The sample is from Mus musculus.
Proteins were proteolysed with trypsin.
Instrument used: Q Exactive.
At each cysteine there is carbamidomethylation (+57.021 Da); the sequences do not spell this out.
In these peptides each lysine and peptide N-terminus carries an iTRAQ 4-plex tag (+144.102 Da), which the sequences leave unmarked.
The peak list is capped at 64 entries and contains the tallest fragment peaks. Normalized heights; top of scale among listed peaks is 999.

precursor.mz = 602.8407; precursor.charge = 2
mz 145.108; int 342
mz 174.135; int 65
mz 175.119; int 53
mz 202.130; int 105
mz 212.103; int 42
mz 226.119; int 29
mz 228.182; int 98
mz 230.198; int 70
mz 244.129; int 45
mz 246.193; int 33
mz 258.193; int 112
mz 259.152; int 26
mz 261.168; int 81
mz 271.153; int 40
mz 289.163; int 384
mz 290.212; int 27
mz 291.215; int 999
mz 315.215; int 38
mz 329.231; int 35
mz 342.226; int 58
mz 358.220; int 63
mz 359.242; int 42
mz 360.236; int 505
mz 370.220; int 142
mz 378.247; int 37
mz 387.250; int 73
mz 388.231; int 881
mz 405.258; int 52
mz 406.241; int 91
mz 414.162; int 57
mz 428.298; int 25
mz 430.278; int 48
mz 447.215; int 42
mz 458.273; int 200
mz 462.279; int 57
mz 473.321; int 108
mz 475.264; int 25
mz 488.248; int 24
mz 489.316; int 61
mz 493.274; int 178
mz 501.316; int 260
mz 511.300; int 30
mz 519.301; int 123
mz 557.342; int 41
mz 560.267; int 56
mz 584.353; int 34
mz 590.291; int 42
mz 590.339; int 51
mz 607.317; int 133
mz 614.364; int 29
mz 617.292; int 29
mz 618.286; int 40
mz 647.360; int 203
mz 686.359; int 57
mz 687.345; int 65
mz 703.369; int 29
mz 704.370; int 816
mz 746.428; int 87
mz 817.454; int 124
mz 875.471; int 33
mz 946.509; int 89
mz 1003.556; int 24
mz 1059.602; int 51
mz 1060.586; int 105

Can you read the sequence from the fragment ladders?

Given a precursor m/z of 602.8407 and a charge of 2+, the neutral mass equals 1203.667 Da.

y ladder, read from the C-terminal end, beginning with water plus a proton (19.018):
y1 291.215: +272.197 = K(+144.10)
y2 406.241: +115.026 = D
y3 493.274: +87.033 = S
y4 607.317: +114.043 = N
y5 704.370: +97.053 = P
y6 817.454: +113.084 = L/I
y8 1003.556: +186.102 = maybe S + V; order not shown
The whole peptide (MH+) lies 201.12 above the last y ion, matching G with the terminal +144.10

b series, read from the N-terminus, beginning at a proton (1.007):
b1 202.130: +201.123 = G with the terminal +144.10
b2 289.163: +87.033 = S
b3 388.231: +99.068 = V
b4 501.316: +113.085 = L/I

GSVLPNSDK is the matched peptide, and its calculated mass is 1203.670 Da. Caveat: nothing in these steps tells L from I.

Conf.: confident
Fragment annotation: 145.11 -> intact tag | 174.14 -> a1 | 202.13 -> b1 | 212.10 -> PN internal | 261.17 -> a2 | 271.15 -> b2-18 | 289.16 -> b2 | 291.22 -> y1 | 360.24 -> a3 | 370.22 -> b3-18 | 388.23 -> b3 | 406.24 -> y2 | 414.16 -> PNSD internal | 473.32 -> a4 | 475.26 -> y3-18 | 493.27 -> y3 | 501.32 -> b4 | 590.29 -> y4-17 | 607.32 -> y4 | 686.36 -> y5-18 | 687.35 -> y5-17 | 704.37 -> y5 | 817.45 -> y6 | 1003.56 -> y8